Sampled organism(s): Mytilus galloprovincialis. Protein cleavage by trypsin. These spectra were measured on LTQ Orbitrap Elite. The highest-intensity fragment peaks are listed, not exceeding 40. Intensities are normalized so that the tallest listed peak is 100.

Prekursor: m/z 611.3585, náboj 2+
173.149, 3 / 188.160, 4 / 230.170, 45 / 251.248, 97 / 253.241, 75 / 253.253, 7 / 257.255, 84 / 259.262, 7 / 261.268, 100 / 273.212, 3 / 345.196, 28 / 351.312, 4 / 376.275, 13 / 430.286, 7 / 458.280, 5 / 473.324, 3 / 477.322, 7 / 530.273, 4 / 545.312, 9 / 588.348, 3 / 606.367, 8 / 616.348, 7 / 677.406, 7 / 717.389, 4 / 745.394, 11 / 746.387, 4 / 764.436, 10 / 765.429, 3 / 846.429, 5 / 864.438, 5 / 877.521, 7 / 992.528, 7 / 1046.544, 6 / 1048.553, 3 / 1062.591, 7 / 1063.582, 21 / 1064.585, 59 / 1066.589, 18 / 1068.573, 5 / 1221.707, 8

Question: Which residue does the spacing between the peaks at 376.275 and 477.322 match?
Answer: The observed gap, 101.047, agrees with the residue mass of threonine (T), 101.048.

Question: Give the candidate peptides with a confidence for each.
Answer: {"(tmt)-DISAETK(tmt)": 0.99}

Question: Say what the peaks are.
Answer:
376.275,y1
477.322,y2
606.367,y3
677.406,y4
764.436,y5
877.521,y6
345.196,b1
458.280,b2
545.312,b3
616.348,b4
745.394,b5
846.429,b6
588.348,y3-18
430.286,a2
1221.707,p
230.170,cleaved tag

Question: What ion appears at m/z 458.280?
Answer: m/z 458.280 is assigned as b2, that is, the first 2 residues (DI), charge 1+.

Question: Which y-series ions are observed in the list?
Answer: y1, y2, y3, y4, y5 and y6.

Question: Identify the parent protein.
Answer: ATP-dependent DNA helicase (MGAL_10B056895, A0A8B6G5U2), residues 1445 to 1451 (shared; other genes: 3).